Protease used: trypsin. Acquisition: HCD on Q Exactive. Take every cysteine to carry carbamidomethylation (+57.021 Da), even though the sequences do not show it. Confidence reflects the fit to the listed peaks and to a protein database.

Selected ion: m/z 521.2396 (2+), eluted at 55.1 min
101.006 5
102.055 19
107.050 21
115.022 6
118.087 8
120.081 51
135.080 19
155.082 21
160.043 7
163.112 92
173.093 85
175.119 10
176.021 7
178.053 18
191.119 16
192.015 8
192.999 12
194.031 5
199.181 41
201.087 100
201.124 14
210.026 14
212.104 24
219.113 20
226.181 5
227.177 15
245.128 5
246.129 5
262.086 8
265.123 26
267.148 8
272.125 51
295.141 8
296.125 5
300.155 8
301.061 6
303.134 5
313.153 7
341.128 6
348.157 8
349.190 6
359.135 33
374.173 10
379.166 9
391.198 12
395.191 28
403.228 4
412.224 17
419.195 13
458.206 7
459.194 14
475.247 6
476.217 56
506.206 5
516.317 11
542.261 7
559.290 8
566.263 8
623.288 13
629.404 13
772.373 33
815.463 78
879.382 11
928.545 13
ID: AEAFFPNM[Oxidation]V (confidence 0.99)
Mods: oxidation on M8 | Error: +0.9 ppm | Explained intensity: 43% | Cleavages seen: 7 of 8 | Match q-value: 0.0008 | Residues whose order the peaks leave open: A1-E2
Annotation: 102.055 is immonium E, 118.087 is y1, 120.081 is immonium F, 173.093 is a2, 201.087 is b2, 201.124 is y2-64, 265.123 is y2, 272.125 is b3, 348.157 is int(EAF), 379.166 is y3, 391.198 is a4, 412.224 is y4-64, 419.195 is b4, 458.206 is y4-18, 459.194 is y4-17, 476.217 is y4, 506.206 is int(FPNM[Oxidation]), 559.290 is y5-64, 566.263 is b5, 623.288 is y5